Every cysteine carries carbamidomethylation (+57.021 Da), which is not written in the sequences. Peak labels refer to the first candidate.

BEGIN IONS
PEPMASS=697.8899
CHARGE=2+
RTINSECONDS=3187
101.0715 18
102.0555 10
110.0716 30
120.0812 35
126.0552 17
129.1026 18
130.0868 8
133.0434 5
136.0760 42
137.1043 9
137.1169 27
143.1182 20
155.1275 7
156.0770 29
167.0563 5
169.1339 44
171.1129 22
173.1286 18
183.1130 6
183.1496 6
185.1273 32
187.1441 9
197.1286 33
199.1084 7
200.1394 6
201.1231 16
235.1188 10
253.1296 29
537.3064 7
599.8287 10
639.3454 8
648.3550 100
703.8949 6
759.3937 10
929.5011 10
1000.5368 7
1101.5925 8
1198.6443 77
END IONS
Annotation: 185.1273 y1 +R(+10.01), 759.3937 y6, 929.5011 y8 +AV, 1000.5368 y9 +A, 1101.5925 y10 +T, 1198.6443 y11 +P, 599.8287 y11(2+), 648.3550 y12(2+) +P, 197.1286 b2 +VP, 537.3064 b6, 639.3454 y12-H2O(2+), 169.1339 a2, 143.1182 int. AV-CO, 171.1129 int. AV, 199.1084 int. PT, 101.0715 immonium Q, 102.0555 immonium E, 120.0812 immonium F
Putative peptide: VPPTAAVAQVFER(+10.01)
Confidence: 99%
PTMs: a heavy SILAC label on R13
Chemical formula: C57[13C]6H101N13[15N]4O18
Precursor mass error: +4.2 ppm
Backbone bonds with an ion: 8 of 12
Precursor neutral mass: 1393.765 Da
Order not shown by the fragments: A8-E12

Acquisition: Experimental condition: organism: Homo sapiens; hepatitis C virus; strain: Huh7.5; material: cell lysate streptavidin pull-down; extract: biotinylated proteins, streptavidin enrichment, in-gel trypsin digest. The protein sample was treated with trypsin for digestion. Mass spectrometer: Q Exactive. Fragmentation method: HCD.